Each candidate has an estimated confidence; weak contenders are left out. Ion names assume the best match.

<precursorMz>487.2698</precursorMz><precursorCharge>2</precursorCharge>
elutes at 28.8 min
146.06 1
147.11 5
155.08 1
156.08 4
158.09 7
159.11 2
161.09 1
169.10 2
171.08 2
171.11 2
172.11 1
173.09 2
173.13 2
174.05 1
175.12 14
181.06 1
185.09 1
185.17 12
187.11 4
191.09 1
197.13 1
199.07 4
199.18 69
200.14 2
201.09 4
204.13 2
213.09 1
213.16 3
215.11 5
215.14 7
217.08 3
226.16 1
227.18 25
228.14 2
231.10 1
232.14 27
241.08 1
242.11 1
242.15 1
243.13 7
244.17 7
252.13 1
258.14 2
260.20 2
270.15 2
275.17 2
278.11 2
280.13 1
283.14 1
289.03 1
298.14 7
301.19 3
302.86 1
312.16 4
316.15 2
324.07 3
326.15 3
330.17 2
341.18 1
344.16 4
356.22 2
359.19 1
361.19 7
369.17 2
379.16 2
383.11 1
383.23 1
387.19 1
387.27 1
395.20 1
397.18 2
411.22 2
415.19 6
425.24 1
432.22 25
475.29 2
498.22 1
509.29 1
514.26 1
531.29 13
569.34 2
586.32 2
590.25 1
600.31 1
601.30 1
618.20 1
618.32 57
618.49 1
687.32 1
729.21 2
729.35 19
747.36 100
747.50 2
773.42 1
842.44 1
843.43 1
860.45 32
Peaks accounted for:
175.12 y1
232.14 y2
361.19 y3
432.22 y4
531.29 y5
618.32 y6
747.36 y7
860.45 y8
227.18 b2
356.22 b3
158.09 y1-NH3
215.11 y2-NH3
344.16 y3-NH3
415.19 y4-NH3
514.26 y5-NH3
600.31 y6-H2O
601.30 y6-NH3
729.35 y7-H2O
842.44 y8-H2O
425.24 b4-H2O
199.18 a2
159.11 int(SV-CO)
169.10 int(SV-H2O)
171.11 int(VA)
173.09 int(AE-CO)
187.11 int(SV)
199.07 int(ES-H2O)
201.09 int(AE)
215.14 int(LE-CO)
217.08 int(ES)
243.13 int(LE)
258.14 int(SVA)
298.14 int(ESV-H2O)
316.15 int(ESV)
387.19 int(ESVA)
Hits:
* ILESVAEGR (confidence 0.99)
Mods: none
Monoisotopic mass: 972.5240 Da
Intensity explained: 79%
From protein: Probable ATP-dependent RNA helicase DDX41 (DDX41, Q9UJV9)
Position in protein: 116-124
Species: Homo sapiens
Neutral mass: 972.525 Da

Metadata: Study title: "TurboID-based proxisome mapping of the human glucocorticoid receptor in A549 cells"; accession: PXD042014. Sample species: Homo sapiens. Sample details: strain: A549; material: cells; extract: streptavidin pull-down of biotinylated proteins. The protein sample was treated with trypsin for digestion. Instrument: Q Exactive HF, HCD.